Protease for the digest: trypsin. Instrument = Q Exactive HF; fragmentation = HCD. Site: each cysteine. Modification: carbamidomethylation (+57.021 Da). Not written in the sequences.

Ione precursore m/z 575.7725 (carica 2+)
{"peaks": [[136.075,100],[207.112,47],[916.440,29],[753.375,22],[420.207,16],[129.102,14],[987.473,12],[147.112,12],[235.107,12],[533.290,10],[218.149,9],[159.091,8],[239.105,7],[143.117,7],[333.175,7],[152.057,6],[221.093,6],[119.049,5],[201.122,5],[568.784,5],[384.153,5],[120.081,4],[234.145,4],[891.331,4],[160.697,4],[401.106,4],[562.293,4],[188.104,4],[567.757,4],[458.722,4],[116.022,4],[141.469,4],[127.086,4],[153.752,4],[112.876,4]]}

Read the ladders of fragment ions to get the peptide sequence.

In neutral form, the 2+ precursor at m/z 575.7725 has a mass of 1149.530 Da.

Here is the y series, read from the C-terminus and starting from water plus a proton (19.018):
y1 147.112: +128.094 = K
y 333.175: +186.063 = a mass that would fit W, or A + D, or E + G
y 420.207: +87.032 = S
y 533.290: +113.083 = L/I
y 753.375: +220.085 = a mass that would fit G + Y
y 916.440: +163.065 = Y
y 987.473: +71.033 = A
Whole peptide (MH+) minus the last y ion: 163.06 = Y

Sequence with mass gaps: YAY(220.085 Da)LS(186.063 Da)K. Mass does not tell L from I, so L stands for either.

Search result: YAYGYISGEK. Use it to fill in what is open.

Gap 220.085 -> GY (220.085)
Gap 186.063 -> GE (186.064)
Total: 1149.534 Da calculated, 1149.530 Da from the precursor.

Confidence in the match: 99%
Peaks accounted for:
129.102 → y1-H2O
136.075 → immonium Y
147.112 → y1
201.122 → int. IS
207.112 → a2
221.093 → int. YG
235.107 → b2
333.175 → y3
384.153 → int. YGY
420.207 → y4
458.722 → y8++
533.290 → y5
753.375 → y7
916.440 → y8
987.473 → y9